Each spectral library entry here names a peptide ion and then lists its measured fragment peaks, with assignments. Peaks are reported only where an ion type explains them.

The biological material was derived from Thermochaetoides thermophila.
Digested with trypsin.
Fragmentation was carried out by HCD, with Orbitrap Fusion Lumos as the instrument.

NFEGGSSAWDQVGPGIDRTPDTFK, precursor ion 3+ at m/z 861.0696
213.087 80 int. PD
234.124 999 a2
244.093 51 int. DQ
245.092 188 b2-NH3
249.123 64 int. TF
262.119 417 b2
277.118 46 int. FE
294.181 93 y2
373.151 63 b3-H2O
374.135 71 b3-NH3
391.161 239 b3
395.229 196 y3
430.172 61 b4-H2O
607.309 116 y5
623.825 71 y11++
652.336 178 y12++
701.870 49 y13++
757.388 97 y14-NH3++
765.899 130 y14++
823.413 161 y15++
864.457 152 y7
916.452 188 y16++
916.953 244 y16++ iso1
951.970 127 y17++
979.484 97 y8
995.487 138 y18++
1039.002 79 y19++
1039.505 114 y19++ iso1
1067.513 117 y20++
1068.015 166 y20++ iso1
1087.019 46 y21-H2O++
1087.519 101 y21-NH3++
1096.024 470 y21++
1151.540 133 y22-H2O++
1152.041 240 y22-NH3++
1160.545 305 y22++
1161.046 492 y22++ iso1
1246.641 261 y11
1285.652 85 y12-H2O
1303.663 616 y12
1402.730 167 y13
1513.769 50 y14-NH3
1530.789 105 y14
1645.815 96 y15
Certainty: 0.99

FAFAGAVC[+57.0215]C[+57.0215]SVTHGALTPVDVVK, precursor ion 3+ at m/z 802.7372
191.117 713 a2
197.129 77 int. PV
200.103 69 int. AGA
215.102 95 int. VD
219.112 999 b2
228.133 105 int. GAV
246.180 270 y2
276.134 182 int. FAG
290.150 100 int. AFA
312.155 372 int. PVD
345.248 112 y3
347.171 150 int. AFAG
366.180 406 b3
411.224 181 int. PVDV
437.216 108 b4
656.397 467 y6
757.445 221 y7
791.912 125 y15++
870.533 101 y8
871.931 345 y16++
921.463 492 y17++
956.983 211 y18++
985.495 934 y19++
998.586 367 y10
1021.012 739 y20++
1094.547 282 y21++
1135.644 270 y11
1236.690 239 y12
1582.818 114 y15
Certainty: 0.99

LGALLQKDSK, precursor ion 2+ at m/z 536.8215
185.128 52 int. AL
199.180 31 int. LL-CO
214.155 21 a3
216.134 91 y2-H2O
227.175 32 int. LL
234.145 999 y2
242.150 801 b3
257.161 35 int. QK
327.239 265 a4
349.172 141 y3
355.234 311 b4
359.709 50 y6++
370.245 25 int. LQK
372.188 51 int. QKD
416.250 179 y7++
440.323 85 a5
451.769 282 y8++
459.220 25 int. QKDS
459.256 52 y4-H2O
468.318 77 b5
471.274 22 y9-H2O++
477.267 232 y4
480.280 589 y9++
485.272 87 int. LQKD
527.816 103 prec-H2O++
587.315 135 y5-H2O
588.299 152 y5-NH3
596.377 50 b6
605.325 412 y5
700.399 71 y6-H2O
701.386 23 y6-NH3
718.409 919 y6
724.471 29 b7
814.464 21 y7-NH3
821.488 99 b8-H2O
831.493 400 y7
839.498 633 b8
902.530 235 y8
926.529 71 b9
941.541 29 y9-H2O
942.529 31 y9-NH3
959.551 492 y9
Certainty: 0.99

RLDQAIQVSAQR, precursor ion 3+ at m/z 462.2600
257.142 44 b4++
286.151 46 y2-NH3
303.177 46 y2
335.684 61 y6-H2O++
374.217 108 y3
385.220 137 b3
444.220 208 y4-NH3
513.278 306 b4
556.320 190 a5
560.315 500 y5
584.315 999 b5
669.404 142 a6
670.358 36 y6-H2O
671.347 190 y6-NH3
688.373 557 y6
697.398 298 b6
801.453 45 y7
825.457 218 b7
Certainty: 0.99